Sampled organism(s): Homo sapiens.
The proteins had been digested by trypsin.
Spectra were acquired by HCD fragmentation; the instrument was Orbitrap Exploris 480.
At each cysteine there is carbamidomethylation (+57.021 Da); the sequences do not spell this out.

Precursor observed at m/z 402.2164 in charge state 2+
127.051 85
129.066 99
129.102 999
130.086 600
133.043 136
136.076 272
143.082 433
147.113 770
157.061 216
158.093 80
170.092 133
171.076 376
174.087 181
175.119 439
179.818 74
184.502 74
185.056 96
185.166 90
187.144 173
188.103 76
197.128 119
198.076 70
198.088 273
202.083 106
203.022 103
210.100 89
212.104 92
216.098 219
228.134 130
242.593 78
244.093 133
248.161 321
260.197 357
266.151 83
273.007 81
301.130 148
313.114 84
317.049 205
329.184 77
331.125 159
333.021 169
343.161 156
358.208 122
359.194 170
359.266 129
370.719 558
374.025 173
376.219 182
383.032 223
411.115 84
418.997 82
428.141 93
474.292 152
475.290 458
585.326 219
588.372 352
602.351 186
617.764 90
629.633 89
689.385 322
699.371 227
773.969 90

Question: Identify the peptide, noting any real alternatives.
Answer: NSQDVLK
Conf.: almost certain
Other contenders: nothing close

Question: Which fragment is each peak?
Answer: 129.102 y1-H2O, 130.086 y1-NH3, 147.113 y1, 174.087 a2, 185.056 b2-NH3, 202.083 b2, 260.197 y2, 313.114 b3-NH3, 331.125 SQD internal, 343.161 QDV internal, 359.266 y3, 428.141 b4-NH3, 474.292 y4, 585.326 y5-NH3, 602.351 y5, 689.385 y6

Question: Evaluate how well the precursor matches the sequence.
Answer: The computed m/z is 402.2165; the error is therefore -0.3 ppm.

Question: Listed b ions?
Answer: b2.

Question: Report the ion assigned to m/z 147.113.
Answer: Identity of m/z 147.113: y1 - the last residue (K), charge 1+.

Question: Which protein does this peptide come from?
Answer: LIM and calponin homology domains-containing protein 1 (LIMCH1, Q9UPQ0), residues 546 to 552.